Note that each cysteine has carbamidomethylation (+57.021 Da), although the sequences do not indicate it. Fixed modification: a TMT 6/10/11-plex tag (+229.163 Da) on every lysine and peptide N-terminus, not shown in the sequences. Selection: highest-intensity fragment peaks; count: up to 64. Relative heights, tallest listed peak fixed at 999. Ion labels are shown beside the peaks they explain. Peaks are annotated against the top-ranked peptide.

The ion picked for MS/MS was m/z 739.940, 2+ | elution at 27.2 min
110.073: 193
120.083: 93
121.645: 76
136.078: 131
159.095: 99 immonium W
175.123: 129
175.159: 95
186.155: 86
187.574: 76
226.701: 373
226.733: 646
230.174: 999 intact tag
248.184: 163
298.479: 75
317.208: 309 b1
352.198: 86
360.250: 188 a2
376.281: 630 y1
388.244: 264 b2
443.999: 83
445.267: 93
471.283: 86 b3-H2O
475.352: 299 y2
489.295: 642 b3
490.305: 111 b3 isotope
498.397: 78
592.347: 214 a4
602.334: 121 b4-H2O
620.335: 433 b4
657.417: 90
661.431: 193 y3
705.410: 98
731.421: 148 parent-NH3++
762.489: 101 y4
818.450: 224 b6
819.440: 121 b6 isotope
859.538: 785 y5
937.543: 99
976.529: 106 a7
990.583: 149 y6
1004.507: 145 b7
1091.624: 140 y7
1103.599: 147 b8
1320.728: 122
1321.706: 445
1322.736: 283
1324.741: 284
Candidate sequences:
- SATMPTWVK, probability 99%
Formula: C62[13C]8H113N13[15N]2O17S | Theoretical neutral mass: 1477.8369 Da | Matched intensity: 63% | Neutral mass: 1477.865 Da | Cleavage: one end was not made by the enzyme

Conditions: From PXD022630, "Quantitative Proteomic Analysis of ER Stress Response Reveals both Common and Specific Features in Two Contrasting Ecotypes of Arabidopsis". Organism(s): Arabidopsis thaliana. Experimental condition: material: whole seedlings. Proteolysis was carried out with trypsin. The instrument in this experiment was Q Exactive; ions were fragmented by HCD.